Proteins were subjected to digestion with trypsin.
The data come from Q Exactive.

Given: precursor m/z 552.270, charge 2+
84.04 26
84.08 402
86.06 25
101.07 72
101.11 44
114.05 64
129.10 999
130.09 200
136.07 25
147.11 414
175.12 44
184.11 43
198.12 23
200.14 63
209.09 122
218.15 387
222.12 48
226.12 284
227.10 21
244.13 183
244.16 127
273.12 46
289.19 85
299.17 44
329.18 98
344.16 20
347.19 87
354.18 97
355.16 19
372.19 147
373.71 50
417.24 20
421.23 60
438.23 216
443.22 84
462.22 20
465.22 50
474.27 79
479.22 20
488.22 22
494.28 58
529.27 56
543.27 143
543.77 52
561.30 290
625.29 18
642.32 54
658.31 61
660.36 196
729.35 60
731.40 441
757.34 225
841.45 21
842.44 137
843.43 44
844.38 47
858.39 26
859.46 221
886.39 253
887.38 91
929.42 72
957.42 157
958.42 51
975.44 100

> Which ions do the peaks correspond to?
mz,ion
147.11,y1 +K
218.15,y2 +A
347.19,y3 +E
462.22,y4 +D
373.71,y6++ +RK
438.23,y7++ +E
114.05,b1 +[+42.0106]-A
642.32,b5
757.34,b6 +D
886.39,b7 +E
957.42,b8 +A
479.22,b8++
129.10,y1-H2O
130.09,y1-NH3
200.14,y2-H2O
329.18,y3-H2O
625.29,b5-NH3
86.06,a1
729.35,a6
858.39,a7
529.27,int. DERK
84.04,imm. E-H2O
84.08,imm. K-NH3
101.11,imm. K

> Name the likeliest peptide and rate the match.
[+42.0106]-ADERKDEAK, 99%
Likely also present: DKQAVSGQAAK, 2+, precursor 551.80. Ions: b2 244.13, y3 289.19, b3 372.19, y4 417.24, b4 443.22, y5 474.27, y6 561.30, y7 660.36, y8 731.40, y9 859.46